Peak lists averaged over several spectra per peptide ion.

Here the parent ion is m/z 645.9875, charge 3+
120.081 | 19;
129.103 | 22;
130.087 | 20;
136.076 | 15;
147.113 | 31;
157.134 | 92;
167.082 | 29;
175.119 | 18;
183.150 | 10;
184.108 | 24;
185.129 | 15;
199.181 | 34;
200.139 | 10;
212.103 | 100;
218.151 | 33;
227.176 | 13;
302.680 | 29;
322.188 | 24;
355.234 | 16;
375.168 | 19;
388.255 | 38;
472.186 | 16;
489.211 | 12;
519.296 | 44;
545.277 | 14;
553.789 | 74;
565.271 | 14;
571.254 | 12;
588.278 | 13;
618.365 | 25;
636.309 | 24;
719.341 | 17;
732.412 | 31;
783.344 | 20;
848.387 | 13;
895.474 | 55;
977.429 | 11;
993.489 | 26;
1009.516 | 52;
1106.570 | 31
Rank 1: IIQLEAVQEEM[+15.9949]ANEFR
Chance of being right: 0.90
Formula: C83H134N22O29S | Theoretical neutral mass: 1934.9408 Da | Explained intensity: 20% | Bonds covered: 7 of 15 | Residues whose order the peaks leave open: L4-E10, N13-E14
Ions assigned:
mz,ion
175.119,y1
322.188,y2
565.271,y4
636.309,y5
783.344,y6
227.176,b2
355.234,b3
719.341,y6-CH4SO
848.387,y7-CH4SO
977.429,y8-CH4SO
199.181,a2
120.081,immonium F

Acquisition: Origin (species): Escherichia coli. Fragmented using HCD.